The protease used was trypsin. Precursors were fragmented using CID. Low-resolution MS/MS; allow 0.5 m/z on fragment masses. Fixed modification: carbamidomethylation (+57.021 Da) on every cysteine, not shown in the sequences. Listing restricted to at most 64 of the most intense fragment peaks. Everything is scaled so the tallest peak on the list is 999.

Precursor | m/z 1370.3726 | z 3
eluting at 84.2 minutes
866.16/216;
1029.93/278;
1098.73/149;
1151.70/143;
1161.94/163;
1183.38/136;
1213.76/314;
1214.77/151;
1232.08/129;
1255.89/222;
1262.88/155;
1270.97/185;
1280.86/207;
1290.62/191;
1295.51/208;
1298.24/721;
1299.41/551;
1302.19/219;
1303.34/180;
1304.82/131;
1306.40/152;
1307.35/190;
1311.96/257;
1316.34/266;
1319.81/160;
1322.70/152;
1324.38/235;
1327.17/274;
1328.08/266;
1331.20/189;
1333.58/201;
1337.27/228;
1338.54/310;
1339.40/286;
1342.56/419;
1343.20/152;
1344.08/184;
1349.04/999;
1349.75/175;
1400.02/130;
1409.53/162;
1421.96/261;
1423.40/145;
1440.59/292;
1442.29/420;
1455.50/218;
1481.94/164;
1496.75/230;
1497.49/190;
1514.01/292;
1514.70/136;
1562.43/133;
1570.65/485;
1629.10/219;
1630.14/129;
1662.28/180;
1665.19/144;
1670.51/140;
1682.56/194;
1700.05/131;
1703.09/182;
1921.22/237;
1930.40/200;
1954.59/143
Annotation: none
Candidate: unassigned
Observed mass: 4108.096 Da